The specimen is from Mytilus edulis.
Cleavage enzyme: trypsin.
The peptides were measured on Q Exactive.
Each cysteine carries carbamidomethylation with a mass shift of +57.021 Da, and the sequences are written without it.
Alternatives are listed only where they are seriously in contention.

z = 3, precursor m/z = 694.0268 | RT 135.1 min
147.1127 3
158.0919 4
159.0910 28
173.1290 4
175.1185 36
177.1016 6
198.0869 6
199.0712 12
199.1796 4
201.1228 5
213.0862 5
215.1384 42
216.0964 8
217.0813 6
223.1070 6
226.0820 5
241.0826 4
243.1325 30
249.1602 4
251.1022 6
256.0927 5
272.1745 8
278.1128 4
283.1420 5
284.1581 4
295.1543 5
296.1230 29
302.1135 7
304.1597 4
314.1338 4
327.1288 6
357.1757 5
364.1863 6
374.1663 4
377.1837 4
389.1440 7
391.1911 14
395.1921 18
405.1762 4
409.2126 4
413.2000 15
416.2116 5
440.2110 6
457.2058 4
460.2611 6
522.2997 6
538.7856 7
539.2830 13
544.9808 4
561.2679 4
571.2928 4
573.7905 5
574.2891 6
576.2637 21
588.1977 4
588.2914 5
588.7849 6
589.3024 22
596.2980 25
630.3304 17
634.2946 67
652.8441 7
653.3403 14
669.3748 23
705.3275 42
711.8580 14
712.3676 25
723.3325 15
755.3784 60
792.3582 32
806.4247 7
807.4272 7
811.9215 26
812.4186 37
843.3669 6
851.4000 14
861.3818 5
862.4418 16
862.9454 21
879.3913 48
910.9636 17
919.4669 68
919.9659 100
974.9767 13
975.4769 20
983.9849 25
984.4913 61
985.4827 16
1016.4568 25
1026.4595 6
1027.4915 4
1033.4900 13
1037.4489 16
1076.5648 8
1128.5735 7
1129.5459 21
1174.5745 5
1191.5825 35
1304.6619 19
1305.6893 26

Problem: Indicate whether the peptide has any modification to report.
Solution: Modifications to report: none.

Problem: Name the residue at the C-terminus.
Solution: Arginine (R).

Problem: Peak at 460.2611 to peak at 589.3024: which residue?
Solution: Here the gap is 129.0413, a match for glutamate (E) with its residue mass of 129.0426.

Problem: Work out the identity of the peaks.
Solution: 175.1185: y1 | 304.1597: y2 | 460.2611: y3 | 589.3024: y4 | 295.1543: y4++ | 409.2126: y6++ | 1033.4900: y8 | 573.7905: y9++ | 630.3304: y10++ | 711.8580: y11++ | 755.3784: y12++ | 811.9215: y13++ | 862.4418: y14++ | 919.4669: y15++ | 983.9849: y16++ | 243.1325: b2 | 357.1757: b3 | 158.0919: y1-NH3 | 571.2928: y4-H2O | 1016.4568: y8-NH3 | 1128.5735: y9-H2O | 1129.5459: y9-NH3 | 910.9636: y15-NH3++ | 974.9767: y16-H2O++ | 975.4769: y16-NH3++ | 440.2110: b4-H2O | 215.1384: a2 | 364.1863: internal LSY | 416.2116: internal NTLS | 574.2891: y9++ isotope | 812.4186: y13++ isotope | 862.9454: y14++ isotope | 919.9659: y15++ isotope

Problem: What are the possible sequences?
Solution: {"IENTLSYIISELDERER": "99%"}

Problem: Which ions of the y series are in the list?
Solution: y1, y2, y3, y4, y6, y8, y9, y10, y11, y12, y13, y14, y15 and y16.

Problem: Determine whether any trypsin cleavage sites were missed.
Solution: 1, namely after R15.

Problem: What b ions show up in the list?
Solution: b2 and b3.